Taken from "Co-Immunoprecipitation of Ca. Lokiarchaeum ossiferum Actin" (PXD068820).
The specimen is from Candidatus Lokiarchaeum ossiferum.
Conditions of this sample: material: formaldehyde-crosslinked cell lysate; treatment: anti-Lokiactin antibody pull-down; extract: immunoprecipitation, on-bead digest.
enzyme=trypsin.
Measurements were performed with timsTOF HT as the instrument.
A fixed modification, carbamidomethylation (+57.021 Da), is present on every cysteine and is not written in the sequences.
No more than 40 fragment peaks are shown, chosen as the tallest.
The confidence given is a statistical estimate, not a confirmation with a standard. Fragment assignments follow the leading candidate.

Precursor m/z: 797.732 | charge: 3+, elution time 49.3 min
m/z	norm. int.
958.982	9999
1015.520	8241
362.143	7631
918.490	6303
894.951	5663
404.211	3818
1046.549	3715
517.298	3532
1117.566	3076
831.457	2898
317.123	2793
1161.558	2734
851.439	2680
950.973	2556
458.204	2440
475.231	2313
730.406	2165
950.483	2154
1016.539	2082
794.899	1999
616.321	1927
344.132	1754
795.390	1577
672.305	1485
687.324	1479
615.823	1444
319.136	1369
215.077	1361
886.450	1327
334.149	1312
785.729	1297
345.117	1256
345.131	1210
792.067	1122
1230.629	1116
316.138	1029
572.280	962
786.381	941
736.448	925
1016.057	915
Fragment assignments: {"y4": 404.211, "y5 +L": 517.298, "y7 +NV": 730.406, "y8 +T": 831.457, "y9 +S": 918.490, "y10 +Q": 1046.549, "y12 +PS": 1230.629, "y12^2": 615.823, "y15^2 +KDD": 794.899, "y16^2 +L": 851.439, "y17^2 +S": 894.951, "y18^2 +Q": 958.982, "y19^2 +I": 1015.520, "y21^2 +GF": 1117.566, "b2 +(carb)-NG": 215.077, "b3 +F": 362.143, "b4 +I": 475.231, "b10": 1161.558, "y17-17^2": 886.450, "y18-17^2": 950.483, "b3-18": 344.132, "b3-17": 345.117, "b4-17": 458.204, "b6-18": 672.305, "b7-17": 786.381, "b10-18^2": 572.280, "a3": 334.149, "precursor-17^3": 792.067, "y12^2 isotope": 616.321}
ID: (carb)-NGFIQSLKDDPSQSTNVLGEAK, probability 55%